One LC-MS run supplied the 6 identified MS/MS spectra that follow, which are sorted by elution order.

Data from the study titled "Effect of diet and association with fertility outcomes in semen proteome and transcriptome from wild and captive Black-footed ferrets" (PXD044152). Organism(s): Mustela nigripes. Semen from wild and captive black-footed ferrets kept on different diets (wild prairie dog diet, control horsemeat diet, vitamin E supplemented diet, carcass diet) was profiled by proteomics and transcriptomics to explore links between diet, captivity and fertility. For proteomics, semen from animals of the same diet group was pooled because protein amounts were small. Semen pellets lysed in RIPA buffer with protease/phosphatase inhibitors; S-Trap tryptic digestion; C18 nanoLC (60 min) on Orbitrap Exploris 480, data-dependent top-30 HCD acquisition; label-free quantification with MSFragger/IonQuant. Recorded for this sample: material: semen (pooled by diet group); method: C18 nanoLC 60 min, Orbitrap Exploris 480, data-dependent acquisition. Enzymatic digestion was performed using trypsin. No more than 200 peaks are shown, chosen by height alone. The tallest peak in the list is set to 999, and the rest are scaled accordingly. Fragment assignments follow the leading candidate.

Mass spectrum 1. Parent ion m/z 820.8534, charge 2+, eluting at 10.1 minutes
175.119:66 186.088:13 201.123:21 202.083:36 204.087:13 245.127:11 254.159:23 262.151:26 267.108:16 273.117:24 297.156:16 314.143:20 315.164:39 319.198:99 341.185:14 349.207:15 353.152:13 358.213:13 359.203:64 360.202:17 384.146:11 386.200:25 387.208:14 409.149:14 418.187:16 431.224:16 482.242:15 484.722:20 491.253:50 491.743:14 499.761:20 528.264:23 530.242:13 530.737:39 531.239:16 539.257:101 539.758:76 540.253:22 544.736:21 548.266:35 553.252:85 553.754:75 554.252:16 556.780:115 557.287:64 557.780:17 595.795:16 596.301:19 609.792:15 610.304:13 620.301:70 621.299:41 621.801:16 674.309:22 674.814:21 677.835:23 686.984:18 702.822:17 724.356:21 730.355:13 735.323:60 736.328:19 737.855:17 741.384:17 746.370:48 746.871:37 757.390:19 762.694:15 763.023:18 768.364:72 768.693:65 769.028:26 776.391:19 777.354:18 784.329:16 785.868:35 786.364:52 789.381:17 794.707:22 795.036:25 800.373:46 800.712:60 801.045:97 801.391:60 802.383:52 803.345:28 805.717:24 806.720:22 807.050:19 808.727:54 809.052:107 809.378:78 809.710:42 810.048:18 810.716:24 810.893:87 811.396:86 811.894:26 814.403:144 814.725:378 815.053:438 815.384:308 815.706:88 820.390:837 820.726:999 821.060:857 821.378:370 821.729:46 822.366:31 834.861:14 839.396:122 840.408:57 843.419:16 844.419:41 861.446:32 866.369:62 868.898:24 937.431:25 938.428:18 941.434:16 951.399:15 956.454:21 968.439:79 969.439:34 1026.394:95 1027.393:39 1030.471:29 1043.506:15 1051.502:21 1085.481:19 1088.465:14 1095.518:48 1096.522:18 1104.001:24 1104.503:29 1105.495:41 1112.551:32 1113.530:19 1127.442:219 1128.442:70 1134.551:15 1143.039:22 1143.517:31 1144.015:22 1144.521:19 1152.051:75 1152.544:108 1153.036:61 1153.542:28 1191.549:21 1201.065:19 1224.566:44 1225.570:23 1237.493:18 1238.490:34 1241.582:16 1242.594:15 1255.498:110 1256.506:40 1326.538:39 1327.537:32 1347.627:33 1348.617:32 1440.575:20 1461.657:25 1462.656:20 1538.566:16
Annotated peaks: 175.119 -> y1, 201.123 -> b2, 245.127 -> y2-NH3, 262.151 -> y2, 297.156 -> b3-H2O, 315.164 -> b3, 386.200 -> b4, 387.208 -> b4 13C, 491.253 -> y5, 620.301 -> y6, 621.299 -> y6 13C, 735.323 -> y7, 736.328 -> y7 13C, 866.369 -> y8, 1026.394 -> y9, 1027.393 -> y9 13C, 1127.442 -> y10, 1128.442 -> y10 13C, 1237.493 -> y11-H2O, 1238.490 -> y11-NH3, 1255.498 -> y11, 1256.506 -> y11 13C, 1326.538 -> y12, 1327.537 -> y12 13C, 1440.575 -> y13
Call: ISNAQTC(cam)MDEGATSR
ID confidence: 99%
Theoretical neutral mass: 1639.6930 Da
Bond coverage: 11 of 14
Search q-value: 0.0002
Protein: Tektin (TEKT5, M3YT93)
Probable second peptide in the scan: RPFWHDEHIEGGHSSTARPSR [z=3] - 254.159 -> b2, 359.203 -> y3, 839.396 -> b6, 861.446 -> y8, 968.439 -> b7, 1105.495 -> b8, 1112.551 -> y11, 1347.627 -> b10, 1461.657 -> b12

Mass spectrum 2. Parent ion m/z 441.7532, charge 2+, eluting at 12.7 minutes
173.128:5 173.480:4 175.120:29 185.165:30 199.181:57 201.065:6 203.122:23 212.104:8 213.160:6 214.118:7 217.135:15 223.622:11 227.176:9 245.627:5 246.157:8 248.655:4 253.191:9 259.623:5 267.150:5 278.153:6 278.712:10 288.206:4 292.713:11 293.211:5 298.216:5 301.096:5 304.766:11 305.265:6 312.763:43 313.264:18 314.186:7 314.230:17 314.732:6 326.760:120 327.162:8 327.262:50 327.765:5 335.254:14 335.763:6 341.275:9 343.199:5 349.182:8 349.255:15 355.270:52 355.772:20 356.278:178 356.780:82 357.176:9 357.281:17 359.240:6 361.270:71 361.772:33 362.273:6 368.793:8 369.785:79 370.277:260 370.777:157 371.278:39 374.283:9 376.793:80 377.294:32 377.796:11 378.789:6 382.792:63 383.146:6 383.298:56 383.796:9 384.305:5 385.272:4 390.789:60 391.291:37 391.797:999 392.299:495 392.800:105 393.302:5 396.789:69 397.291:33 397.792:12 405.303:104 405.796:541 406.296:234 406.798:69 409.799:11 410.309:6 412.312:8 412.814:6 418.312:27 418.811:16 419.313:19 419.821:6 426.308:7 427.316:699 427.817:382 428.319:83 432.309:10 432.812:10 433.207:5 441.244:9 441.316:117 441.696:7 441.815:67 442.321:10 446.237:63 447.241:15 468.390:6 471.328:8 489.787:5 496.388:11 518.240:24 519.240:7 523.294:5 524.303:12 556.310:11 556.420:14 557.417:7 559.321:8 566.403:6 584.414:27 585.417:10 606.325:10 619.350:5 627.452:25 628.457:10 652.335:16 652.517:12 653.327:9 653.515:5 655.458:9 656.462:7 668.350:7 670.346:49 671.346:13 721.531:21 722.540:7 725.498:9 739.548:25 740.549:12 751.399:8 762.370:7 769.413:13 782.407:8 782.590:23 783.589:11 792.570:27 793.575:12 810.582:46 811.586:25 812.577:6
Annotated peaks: 175.120 -> y1, 185.165 -> a2, 213.160 -> b2, 288.206 -> y2, 327.162 -> y5-NH3 2+, 556.310 -> y4, 653.327 -> y5-NH3, 670.346 -> y5, 671.346 -> y5 13C, 769.413 -> y6
Call: LVNMHLR
ID confidence: 90%
Theoretical neutral mass: 881.4905 Da
Bond coverage: 5 of 6
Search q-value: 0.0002

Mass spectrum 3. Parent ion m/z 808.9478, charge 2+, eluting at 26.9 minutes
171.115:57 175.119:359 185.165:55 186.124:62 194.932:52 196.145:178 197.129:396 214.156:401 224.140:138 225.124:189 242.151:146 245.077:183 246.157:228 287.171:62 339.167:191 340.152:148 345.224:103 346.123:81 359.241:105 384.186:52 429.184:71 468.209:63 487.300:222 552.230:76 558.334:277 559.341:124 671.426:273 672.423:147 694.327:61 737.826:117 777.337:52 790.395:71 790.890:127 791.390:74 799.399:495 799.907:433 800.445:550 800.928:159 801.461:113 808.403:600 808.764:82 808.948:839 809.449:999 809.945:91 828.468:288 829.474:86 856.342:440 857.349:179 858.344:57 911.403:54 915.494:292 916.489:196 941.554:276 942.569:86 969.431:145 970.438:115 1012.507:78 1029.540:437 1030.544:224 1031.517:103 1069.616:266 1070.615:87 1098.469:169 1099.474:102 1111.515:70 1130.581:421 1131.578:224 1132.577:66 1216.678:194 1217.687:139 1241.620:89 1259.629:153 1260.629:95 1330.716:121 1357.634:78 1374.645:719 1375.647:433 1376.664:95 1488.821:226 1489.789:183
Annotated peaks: 175.119 -> y1, 186.124 -> b2, 287.171 -> b3, 345.224 -> y3, 384.186 -> b4-NH3, 808.948 -> precursor 2+, 809.449 -> precursor 2+ 13C, 809.945 -> precursor 2+ 13C2, 828.468 -> y7, 829.474 -> y7 13C, 941.554 -> y8, 1031.517 -> b9, 1069.616 -> y9, 1070.615 -> y9 13C, 1216.678 -> y10, 1217.687 -> y10 13C, 1330.716 -> y11
Call: KGTNFQLNQLQGLR
ID confidence: 99%
Theoretical neutral mass: 1615.8794 Da
Bond coverage: 9 of 13
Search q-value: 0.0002
Protein: Lactotransferrin (LTF, A0A8U0S581)

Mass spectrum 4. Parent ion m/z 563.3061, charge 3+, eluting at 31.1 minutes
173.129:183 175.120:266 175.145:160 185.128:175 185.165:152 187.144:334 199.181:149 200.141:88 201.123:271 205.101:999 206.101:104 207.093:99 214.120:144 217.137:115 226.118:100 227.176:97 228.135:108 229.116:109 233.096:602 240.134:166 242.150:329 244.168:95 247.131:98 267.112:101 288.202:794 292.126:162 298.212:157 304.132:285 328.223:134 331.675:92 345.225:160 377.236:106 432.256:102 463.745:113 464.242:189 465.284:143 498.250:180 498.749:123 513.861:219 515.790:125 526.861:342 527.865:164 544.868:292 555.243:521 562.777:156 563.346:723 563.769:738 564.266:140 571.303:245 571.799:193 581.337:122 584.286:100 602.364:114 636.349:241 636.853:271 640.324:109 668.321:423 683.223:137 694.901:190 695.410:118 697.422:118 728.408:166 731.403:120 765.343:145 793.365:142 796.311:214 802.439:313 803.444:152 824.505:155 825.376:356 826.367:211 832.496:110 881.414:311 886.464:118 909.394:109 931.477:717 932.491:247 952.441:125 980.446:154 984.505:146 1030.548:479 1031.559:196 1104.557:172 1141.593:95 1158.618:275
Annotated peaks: 175.120 -> y1, 205.101 -> a2, 233.096 -> b2, 288.202 -> y2, 298.212 -> AIL internal, 304.132 -> b3, 515.790 -> y9 2+, 571.303 -> y10-NH3 2+, 602.364 -> y5, 636.349 -> y11 2+, 636.853 -> y11 2+ 13C, 728.408 -> y13 2+, 731.403 -> y6, 802.439 -> y7, 803.444 -> y7 13C, 886.464 -> b8, 931.477 -> y8, 1030.548 -> y9, 1031.559 -> y9 13C, 1141.593 -> y10-NH3, 1158.618 -> y10
Call: TMAILQVEAEKADLR
ID confidence: 99%
Theoretical neutral mass: 1686.8975 Da
Bond coverage: 11 of 14
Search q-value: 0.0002

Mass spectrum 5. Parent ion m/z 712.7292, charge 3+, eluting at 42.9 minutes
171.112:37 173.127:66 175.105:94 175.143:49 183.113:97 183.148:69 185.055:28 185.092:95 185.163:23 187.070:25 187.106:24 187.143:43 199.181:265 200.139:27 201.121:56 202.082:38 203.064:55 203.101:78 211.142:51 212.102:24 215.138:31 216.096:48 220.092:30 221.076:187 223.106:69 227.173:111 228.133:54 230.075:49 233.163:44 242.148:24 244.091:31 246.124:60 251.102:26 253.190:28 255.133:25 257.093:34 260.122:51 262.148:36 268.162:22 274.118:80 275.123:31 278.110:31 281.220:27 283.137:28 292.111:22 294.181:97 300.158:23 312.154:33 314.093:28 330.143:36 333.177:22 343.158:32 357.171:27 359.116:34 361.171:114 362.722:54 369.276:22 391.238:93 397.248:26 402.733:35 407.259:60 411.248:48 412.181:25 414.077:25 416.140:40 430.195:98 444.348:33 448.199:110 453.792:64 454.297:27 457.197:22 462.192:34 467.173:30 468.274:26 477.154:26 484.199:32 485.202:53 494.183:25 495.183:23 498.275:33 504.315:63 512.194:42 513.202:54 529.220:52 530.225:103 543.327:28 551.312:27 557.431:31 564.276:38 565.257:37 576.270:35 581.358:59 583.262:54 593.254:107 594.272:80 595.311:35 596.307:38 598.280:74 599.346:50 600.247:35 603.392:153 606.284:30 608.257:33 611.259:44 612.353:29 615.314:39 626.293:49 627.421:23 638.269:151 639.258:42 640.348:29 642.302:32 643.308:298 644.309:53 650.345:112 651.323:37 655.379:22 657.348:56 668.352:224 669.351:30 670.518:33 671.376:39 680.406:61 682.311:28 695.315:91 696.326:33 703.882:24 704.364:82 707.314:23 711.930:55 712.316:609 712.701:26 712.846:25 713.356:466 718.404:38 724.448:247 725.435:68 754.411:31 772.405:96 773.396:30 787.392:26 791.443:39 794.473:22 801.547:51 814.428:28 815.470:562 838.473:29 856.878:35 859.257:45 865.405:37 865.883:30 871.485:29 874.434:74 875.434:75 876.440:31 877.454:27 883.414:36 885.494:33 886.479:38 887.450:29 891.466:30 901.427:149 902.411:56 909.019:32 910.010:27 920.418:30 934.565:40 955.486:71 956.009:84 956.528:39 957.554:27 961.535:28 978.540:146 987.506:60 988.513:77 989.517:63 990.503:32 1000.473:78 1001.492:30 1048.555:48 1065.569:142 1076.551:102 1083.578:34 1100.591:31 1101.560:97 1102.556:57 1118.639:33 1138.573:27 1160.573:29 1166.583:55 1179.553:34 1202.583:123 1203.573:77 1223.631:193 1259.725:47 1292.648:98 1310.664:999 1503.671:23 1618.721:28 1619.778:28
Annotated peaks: 199.181 -> a2, 227.173 -> b2, 294.181 -> y2, 362.722 -> b6 2+, 402.733 -> b7-NH3 2+, 407.259 -> y3, 411.248 -> b7 2+, 657.348 -> y5, 724.448 -> b6, 883.414 -> y7-H2O, 901.427 -> y7, 934.565 -> b8, 955.486 -> y16 2+, 1000.473 -> y8, 1101.560 -> y9, 1102.556 -> y9 13C, 1118.639 -> b10-H2O, 1202.583 -> y10
Call: LILNRNPLTTVEDSYLFK
ID confidence: 99%
Theoretical neutral mass: 2135.1627 Da
Bond coverage: 10 of 17
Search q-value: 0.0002
Protein: Titin isoform X1 (LOC101684593, A0A8U0S5D8)

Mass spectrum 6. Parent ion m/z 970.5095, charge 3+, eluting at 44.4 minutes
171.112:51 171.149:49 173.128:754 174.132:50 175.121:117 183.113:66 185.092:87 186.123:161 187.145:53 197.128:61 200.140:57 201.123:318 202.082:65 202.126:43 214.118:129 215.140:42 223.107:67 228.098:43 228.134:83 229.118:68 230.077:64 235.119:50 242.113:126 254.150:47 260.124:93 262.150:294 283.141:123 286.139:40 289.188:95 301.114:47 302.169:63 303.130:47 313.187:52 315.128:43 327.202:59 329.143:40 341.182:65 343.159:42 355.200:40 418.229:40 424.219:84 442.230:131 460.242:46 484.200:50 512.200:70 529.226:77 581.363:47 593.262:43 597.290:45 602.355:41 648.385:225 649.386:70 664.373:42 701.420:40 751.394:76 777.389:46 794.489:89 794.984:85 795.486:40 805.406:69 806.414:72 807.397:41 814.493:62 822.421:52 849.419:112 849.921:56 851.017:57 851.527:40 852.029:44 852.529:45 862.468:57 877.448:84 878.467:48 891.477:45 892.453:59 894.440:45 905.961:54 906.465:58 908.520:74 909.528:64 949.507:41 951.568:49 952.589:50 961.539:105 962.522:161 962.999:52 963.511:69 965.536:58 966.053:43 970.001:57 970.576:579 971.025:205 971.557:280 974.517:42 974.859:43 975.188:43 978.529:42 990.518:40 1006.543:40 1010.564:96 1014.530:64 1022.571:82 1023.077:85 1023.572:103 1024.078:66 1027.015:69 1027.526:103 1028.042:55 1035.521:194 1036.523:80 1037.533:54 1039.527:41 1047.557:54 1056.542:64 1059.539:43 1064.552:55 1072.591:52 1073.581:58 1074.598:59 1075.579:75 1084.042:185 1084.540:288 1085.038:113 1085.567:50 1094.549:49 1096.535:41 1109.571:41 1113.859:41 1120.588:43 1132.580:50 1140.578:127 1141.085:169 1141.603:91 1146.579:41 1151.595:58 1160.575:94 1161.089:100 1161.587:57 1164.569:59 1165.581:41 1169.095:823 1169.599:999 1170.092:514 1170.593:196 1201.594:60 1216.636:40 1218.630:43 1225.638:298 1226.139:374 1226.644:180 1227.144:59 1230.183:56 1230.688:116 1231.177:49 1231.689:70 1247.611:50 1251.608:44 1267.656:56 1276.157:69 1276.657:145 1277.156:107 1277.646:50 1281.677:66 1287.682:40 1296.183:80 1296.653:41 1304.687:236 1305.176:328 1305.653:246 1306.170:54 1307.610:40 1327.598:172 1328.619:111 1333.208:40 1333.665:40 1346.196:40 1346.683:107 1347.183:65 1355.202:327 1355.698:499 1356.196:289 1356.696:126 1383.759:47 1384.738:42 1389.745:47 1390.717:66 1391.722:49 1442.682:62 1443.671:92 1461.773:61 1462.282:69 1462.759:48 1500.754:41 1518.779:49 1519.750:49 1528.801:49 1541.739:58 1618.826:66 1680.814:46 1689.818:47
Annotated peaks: 171.112 -> IG internal, 173.128 -> a2, 174.132 -> a2 13C, 175.121 -> y1, 183.113 -> b2-H2O, 187.145 -> IT-CO internal, 197.128 -> IT-H2O internal, 200.140 -> LN-CO internal, 201.123 -> b2, 202.082 -> ND-CO internal, 202.126 -> b2 13C, 215.140 -> IT internal, 228.134 -> LN internal, 230.077 -> ND internal, 242.113 -> TGT-H2O internal, 260.124 -> TGT internal, 302.169 -> b3, 327.202 -> QVV internal, 341.182 -> b4-H2O, 442.230 -> b5-H2O, 460.242 -> b5, 648.385 -> y5, 649.386 -> y5 13C, 849.419 -> y14 2+, 849.921 -> y14 2+ 13C, 877.448 -> y7, 905.961 -> y15 2+, 906.465 -> y15 2+ 13C, 1027.015 -> y17 2+, 1035.521 -> y9, 1036.523 -> y9 13C, 1037.533 -> y9 13C2, 1084.042 -> y18 2+, 1084.540 -> y18 2+ 13C, 1085.038 -> y18 2+ 13C2, 1140.578 -> y19 2+, 1141.085 -> y19 2+ 13C, 1160.575 -> y20-NH3 2+, 1164.569 -> y10, 1165.581 -> y10 13C, 1169.095 -> y20 2+, 1169.599 -> y20 2+ 13C, 1170.092 -> y20 2+ 13C2, 1170.593 -> y20 2+ 13C3, 1216.636 -> y21-H2O 2+, 1225.638 -> y21 2+, 1226.139 -> y21 2+ 13C, 1226.644 -> y21 2+ 13C2, 1227.144 -> y21 2+ 13C3, 1267.656 -> y22-NH3 2+, 1276.157 -> y22 2+, 1276.657 -> y22 2+ 13C, 1277.156 -> y22 2+ 13C2, 1296.183 -> y23-NH3 2+, 1304.687 -> y23 2+, 1346.196 -> y24-H2O 2+, 1346.683 -> y24-NH3 2+, 1347.183 -> y24-NH3 2+ 13C, 1355.202 -> y24 2+, 1355.698 -> y24 2+ 13C, 1356.196 -> y24 2+ 13C2, 1356.696 -> y24 2+ 13C3, 1442.682 -> y12, 1541.739 -> y13, 1680.814 -> y14-NH3
Call: SITGTIGLNELIRVDYEGTNDFQVVR
ID confidence: 99%
Theoretical neutral mass: 2908.4931 Da
Bond coverage: 17 of 25
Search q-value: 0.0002